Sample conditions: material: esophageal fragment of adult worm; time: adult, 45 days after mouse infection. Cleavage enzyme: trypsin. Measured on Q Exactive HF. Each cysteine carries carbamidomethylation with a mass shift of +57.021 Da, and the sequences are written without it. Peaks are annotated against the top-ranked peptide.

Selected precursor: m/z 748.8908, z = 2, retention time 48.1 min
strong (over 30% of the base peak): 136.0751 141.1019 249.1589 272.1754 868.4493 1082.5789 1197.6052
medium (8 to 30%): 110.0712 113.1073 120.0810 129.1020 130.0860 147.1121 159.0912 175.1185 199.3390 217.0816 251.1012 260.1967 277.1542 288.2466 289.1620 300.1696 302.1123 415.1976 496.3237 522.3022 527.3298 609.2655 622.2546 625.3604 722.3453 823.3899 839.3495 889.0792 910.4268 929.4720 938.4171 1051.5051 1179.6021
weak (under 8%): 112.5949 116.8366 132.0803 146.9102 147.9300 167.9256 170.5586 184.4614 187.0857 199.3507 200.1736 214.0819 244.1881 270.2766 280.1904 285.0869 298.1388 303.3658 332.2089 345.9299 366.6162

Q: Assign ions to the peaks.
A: 110.0712 = Imm-H, 129.1020 = y1-H2O, 130.0860 = y1-NH3, 147.1121 = y1, 159.0912 = Imm-W, 260.1967 = y2, 272.1754 = a2, 300.1696 = b2, 415.1976 = b3, 496.3237 = y4, 625.3604 = y5, 868.4493 = y7, 1082.5789 = y9, 1179.6021 = y10-H2O, 1197.6052 = y10

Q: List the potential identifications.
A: IWDTINEEHVLK, near certain

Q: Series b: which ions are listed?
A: b2 and b3.

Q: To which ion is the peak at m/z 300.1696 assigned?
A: The peak at m/z 300.1696 is the ion b2, which here means the first 2 residues (IW), charge 1+.